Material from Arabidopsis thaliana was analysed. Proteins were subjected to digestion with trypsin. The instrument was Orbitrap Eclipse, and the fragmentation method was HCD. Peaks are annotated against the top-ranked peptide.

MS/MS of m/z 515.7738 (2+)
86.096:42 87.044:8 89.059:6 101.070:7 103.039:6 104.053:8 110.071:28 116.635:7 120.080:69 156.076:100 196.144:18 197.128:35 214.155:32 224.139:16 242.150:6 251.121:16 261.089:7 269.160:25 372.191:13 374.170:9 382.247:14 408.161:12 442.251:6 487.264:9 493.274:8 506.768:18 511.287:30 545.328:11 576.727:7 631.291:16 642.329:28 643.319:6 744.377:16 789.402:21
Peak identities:
86.096  Imm-L/I
101.070  a1
104.053  Imm-M
110.071  Imm-H
120.080  Imm-F
156.076  y1
214.155  a2
224.139  b2-H2O
242.150  b2
261.089  ME internal
269.160  y2
372.191  b3-NH3
382.247  y3
408.161  FME internal
493.274  y4-H2O
506.768  parent-H2O++
511.287  y4
631.291  b5-H2O
642.329  y5
744.377  b6-H2O
789.402  y6
Candidates:
1) QLFMELLH	almost certain
Calculated monoisotopic mass: 1029.5317 Da
Matched intensity: 78%